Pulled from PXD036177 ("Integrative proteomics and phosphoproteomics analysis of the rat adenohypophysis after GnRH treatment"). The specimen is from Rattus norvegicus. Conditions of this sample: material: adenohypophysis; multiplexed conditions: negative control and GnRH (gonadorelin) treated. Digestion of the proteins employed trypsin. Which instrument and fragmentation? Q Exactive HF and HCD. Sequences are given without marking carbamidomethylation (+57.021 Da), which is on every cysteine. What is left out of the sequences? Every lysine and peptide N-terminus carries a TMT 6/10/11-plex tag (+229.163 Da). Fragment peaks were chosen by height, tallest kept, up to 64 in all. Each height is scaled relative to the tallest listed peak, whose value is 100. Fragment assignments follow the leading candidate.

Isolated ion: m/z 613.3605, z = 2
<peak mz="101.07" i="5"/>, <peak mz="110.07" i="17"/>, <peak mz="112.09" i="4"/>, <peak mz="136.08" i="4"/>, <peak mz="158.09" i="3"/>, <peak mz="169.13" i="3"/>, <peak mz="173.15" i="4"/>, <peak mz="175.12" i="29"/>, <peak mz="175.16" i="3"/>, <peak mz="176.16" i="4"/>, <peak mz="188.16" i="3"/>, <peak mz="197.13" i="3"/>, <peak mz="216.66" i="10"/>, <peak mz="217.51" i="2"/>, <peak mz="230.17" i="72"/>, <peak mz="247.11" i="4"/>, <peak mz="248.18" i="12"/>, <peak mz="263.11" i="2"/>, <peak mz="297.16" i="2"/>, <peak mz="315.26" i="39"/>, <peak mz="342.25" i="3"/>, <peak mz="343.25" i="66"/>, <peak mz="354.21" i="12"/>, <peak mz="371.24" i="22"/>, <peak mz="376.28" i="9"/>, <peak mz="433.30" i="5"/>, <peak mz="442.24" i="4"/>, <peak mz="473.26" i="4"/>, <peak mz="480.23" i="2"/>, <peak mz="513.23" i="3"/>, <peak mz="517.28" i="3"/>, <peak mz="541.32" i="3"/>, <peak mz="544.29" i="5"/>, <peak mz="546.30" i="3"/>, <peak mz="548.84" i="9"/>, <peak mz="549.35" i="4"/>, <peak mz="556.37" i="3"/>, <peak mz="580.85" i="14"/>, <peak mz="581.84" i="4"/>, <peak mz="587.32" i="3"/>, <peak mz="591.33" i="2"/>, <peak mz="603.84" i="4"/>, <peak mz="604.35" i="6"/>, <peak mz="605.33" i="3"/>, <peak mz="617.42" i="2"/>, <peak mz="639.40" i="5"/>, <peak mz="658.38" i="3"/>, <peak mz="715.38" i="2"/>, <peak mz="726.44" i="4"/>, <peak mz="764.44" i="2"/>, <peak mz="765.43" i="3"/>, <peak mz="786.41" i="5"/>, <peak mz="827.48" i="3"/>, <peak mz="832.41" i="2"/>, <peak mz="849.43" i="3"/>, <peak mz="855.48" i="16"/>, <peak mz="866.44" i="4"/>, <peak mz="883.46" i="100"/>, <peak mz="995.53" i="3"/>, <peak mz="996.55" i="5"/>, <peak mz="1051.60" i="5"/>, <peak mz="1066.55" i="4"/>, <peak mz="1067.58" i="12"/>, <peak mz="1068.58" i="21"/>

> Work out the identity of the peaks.
| m/z | ion |
|---|---|
| 101.07 | imm(Q) |
| 112.09 | imm(R-17) |
| 158.09 | y1-17 |
| 169.13 | PV-28 internal |
| 175.12 | y1 |
| 197.13 | PV internal |
| 230.17 | intact tag |
| 297.16 | PAQ internal |
| 315.26 | a1 |
| 343.25 | b1 |
| 354.21 | y3-17 |
| 371.24 | y3 |
| 442.24 | y8(2+) |
| 513.23 | PAQSE internal |
| 587.32 | y5 |
| 639.40 | b4 |
| 715.38 | y6 |
| 726.44 | b5 |
| 786.41 | y7 |
| 827.48 | a6 |
| 855.48 | b6 |
| 866.44 | y8-17 |
| 883.46 | y8 |
| 1051.60 | b8 |

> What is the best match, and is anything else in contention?
IPAQSEPVR
Probability: 0.99

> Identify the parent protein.
Vasodilator-stimulated phosphoprotein (Vasp, F7EWC1), residues 370 to 378 (not unique: other genes encoding it, 1).

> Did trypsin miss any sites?
It has none.

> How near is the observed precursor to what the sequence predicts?
The error is +2.9 ppm, given a calculated m/z of 613.3587.

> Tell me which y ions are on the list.
y1, y3, y5, y6, y7 and y8.